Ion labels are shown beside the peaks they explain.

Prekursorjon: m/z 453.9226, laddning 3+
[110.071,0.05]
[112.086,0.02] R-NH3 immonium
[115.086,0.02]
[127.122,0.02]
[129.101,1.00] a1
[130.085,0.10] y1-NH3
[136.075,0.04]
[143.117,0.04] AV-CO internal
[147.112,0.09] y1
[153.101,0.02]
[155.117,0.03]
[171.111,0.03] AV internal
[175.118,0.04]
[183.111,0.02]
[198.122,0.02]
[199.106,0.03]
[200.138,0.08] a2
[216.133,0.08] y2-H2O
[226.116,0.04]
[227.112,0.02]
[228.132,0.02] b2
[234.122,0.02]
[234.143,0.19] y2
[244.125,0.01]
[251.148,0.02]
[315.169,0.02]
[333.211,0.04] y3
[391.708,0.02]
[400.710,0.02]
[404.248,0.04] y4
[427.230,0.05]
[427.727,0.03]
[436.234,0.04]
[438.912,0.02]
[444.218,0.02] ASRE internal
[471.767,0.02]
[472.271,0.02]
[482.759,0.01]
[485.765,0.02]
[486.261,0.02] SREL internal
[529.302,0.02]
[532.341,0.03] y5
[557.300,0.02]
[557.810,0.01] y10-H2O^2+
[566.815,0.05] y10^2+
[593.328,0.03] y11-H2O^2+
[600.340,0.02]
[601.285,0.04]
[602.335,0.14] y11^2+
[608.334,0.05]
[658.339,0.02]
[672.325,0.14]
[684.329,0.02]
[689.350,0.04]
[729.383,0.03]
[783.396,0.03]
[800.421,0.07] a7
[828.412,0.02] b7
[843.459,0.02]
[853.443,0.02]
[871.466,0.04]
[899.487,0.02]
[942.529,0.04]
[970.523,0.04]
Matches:
* [Carbamidomethyl]-VASRELDKAVSK 0.85
PTMs: carbamidomethylation on the N-terminus
Chemical formula: C57H102N18O20
Theoretical neutral mass: 1358.7518 Da
Precursor error: -4.3 ppm
Explained intensity: 63%
Bonds covered: 7 of 11
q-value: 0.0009
Protein: Small ribosomal subunit protein bS20 (rpsT, Q9RDM3)
Residues: 53-64

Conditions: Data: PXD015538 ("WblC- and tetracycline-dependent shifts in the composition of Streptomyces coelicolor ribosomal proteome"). The sample was sourced from Streptomyces coelicolor A3(2). Conditions of this sample: strain: A3(2); material: 70S ribosome fraction; genotype: wild type; treatment: untreated. Proteins were cut into peptides with trypsin. MS/MS on Q Exactive, fragmentation by HCD.